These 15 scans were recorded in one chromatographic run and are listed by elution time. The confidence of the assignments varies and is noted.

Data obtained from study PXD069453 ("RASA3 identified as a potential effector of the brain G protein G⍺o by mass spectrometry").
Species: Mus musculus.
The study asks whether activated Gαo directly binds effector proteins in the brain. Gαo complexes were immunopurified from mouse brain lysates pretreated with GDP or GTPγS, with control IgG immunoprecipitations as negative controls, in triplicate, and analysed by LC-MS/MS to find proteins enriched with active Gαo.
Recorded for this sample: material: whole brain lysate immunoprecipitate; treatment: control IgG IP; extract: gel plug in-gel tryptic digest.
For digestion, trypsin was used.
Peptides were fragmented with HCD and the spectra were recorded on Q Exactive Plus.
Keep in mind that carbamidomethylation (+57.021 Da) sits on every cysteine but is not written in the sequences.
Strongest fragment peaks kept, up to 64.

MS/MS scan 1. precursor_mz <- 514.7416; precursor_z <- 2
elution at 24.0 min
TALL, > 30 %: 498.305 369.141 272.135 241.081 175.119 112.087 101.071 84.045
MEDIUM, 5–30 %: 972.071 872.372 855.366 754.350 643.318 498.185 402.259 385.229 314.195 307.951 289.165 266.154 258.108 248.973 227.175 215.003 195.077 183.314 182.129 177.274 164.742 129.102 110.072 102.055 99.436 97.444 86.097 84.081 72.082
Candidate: [Gln->pyro-Glu]-QEQEEARR, 0.80
Interpreted peaks: y1 +R (175.119) | y3 +AR (402.259) | y4++ +E (266.154) | b2 +[Gln->pyro-Glu]-QE (241.081) | b3 +Q (369.141) | b4 +E (498.185) | y2-NH3 (314.195) | y3-NH3 (385.229) | y5-NH3 (643.318) | a1 (84.045) | int EQ (258.108) | Q immonium (101.071) | E immonium (102.055) | R-NH3 immonium (112.087)

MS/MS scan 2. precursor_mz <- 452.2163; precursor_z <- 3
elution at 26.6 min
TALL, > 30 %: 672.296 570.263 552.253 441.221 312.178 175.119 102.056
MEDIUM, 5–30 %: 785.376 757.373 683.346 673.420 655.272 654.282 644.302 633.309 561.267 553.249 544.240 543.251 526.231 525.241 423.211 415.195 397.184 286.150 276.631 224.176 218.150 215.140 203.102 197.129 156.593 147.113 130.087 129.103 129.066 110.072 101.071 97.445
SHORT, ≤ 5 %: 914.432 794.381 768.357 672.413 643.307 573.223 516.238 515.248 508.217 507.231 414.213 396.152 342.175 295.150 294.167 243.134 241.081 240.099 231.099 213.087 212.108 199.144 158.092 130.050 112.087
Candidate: unidentified

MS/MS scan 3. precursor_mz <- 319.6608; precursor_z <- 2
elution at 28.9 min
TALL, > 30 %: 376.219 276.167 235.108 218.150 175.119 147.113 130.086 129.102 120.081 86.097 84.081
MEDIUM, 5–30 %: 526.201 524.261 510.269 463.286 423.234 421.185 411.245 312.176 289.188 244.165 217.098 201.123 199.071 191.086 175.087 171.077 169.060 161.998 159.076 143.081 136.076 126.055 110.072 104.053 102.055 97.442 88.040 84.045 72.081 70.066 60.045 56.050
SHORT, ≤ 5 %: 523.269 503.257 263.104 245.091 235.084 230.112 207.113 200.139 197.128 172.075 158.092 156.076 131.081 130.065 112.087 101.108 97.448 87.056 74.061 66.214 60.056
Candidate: no peptide assigned

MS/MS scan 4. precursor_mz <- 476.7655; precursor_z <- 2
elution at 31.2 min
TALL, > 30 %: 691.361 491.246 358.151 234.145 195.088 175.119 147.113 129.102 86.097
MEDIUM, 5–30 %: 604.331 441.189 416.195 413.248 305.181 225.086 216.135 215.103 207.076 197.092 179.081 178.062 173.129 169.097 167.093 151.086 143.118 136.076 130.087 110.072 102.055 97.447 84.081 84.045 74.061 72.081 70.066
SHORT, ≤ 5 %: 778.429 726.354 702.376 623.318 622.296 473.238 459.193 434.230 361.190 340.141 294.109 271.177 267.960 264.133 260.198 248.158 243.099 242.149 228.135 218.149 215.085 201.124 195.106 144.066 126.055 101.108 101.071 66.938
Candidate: no reliable match

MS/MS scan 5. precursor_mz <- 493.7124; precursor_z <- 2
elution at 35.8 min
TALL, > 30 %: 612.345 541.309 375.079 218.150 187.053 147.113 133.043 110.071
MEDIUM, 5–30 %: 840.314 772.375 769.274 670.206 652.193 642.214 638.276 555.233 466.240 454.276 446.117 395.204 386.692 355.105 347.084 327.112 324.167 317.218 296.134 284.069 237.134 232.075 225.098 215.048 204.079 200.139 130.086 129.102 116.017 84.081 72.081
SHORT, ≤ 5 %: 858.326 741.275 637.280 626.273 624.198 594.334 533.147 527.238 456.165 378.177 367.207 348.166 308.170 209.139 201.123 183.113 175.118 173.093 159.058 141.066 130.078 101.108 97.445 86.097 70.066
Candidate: unknown

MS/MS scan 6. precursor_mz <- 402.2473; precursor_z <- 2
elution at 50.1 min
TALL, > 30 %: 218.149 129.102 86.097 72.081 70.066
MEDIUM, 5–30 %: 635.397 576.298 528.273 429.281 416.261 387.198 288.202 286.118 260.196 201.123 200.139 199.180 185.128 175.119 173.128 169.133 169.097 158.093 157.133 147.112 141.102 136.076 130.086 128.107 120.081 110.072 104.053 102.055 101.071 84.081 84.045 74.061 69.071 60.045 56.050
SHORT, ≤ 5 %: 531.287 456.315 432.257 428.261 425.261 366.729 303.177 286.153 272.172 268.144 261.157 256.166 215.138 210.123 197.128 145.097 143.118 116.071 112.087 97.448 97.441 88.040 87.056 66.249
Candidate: APPLHLR, 0.70
Interpreted peaks: y1 +R (175.119) | y2 +L (288.202) | y3 +H (425.261) | y5 +PL (635.397) | y6++ +P (366.729) | b2 +AP (169.097) | y1-NH3 (158.093) | a2 (141.102) | P immonium (70.066) | L/I immonium (86.097) | H immonium (110.072) | R-NH3 immonium (112.087)

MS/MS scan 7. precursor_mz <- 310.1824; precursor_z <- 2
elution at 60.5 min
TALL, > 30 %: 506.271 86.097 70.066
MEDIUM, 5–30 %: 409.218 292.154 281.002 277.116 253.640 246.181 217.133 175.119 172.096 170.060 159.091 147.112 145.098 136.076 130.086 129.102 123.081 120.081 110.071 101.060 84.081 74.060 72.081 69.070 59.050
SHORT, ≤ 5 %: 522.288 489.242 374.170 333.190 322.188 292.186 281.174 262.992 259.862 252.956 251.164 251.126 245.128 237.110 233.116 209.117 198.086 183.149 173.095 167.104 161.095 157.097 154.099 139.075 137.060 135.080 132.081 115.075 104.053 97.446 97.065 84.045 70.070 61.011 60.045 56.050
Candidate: no peptide assigned

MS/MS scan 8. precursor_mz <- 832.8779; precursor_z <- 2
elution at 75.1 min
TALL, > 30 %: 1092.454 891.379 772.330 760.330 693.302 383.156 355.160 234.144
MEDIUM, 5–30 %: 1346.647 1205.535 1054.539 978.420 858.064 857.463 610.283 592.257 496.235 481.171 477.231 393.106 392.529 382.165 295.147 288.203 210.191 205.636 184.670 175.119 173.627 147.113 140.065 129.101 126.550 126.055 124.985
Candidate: none found

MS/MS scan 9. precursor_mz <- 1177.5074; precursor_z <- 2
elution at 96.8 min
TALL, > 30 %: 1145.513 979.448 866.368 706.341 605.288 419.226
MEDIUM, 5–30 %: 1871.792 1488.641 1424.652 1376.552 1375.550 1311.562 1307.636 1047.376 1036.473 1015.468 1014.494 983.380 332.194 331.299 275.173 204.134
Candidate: none found

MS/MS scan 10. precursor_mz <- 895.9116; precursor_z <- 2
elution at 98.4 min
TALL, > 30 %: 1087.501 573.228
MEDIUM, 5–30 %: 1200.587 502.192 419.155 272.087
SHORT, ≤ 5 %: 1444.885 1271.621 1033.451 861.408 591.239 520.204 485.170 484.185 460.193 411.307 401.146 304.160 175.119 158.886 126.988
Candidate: unknown

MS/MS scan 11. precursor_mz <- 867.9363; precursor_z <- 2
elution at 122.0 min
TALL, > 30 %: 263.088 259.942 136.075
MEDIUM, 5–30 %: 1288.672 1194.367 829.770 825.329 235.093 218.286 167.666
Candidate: MMLATEETSPDLIGVK, 0.60
Interpreted peaks: y12 (1288.672) | b2 +MM (263.088) | a2 (235.093)

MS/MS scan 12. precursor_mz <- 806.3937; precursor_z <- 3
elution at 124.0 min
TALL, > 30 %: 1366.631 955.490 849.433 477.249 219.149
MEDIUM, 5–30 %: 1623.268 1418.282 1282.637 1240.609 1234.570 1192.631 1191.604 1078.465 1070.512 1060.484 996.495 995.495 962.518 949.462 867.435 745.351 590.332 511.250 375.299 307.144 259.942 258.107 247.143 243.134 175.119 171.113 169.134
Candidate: HPLQSEEQEVGIDPLFSYSNK, 0.90
Calculated monoisotopic mass: 2416.1547 Da; Backbone bonds with an ion: 7 of 20; Stretches of unproven order: H1-E9, P14-L15, F16-S17, Y18-K21
Interpreted peaks: y4 (511.250) | y6 +FS (745.351) | y8 +PL (955.490) | y9 +D (1070.512) | y11 +GI (1240.609) | b9 (1078.465) | b11 +VG (1234.570)

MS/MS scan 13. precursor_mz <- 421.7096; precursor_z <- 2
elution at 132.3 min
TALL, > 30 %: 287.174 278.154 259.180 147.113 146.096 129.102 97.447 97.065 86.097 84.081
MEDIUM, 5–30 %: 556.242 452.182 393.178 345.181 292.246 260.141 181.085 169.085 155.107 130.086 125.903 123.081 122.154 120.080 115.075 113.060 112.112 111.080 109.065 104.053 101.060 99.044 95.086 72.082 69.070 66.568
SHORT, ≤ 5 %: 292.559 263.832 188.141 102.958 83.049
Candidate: not identified

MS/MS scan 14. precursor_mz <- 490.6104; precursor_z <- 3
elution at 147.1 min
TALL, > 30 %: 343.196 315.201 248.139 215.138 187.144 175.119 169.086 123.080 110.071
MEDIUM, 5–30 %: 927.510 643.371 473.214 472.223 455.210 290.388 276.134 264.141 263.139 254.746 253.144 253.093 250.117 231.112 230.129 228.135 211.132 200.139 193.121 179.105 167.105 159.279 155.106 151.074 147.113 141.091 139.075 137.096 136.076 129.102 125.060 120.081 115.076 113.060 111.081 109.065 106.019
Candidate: unidentified

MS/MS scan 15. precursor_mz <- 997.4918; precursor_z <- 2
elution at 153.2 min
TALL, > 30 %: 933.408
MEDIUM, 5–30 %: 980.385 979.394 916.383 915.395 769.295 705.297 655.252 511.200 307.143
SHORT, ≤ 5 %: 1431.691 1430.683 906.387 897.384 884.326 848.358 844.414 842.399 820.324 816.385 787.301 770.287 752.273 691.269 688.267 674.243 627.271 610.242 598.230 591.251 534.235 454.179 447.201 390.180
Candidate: unidentified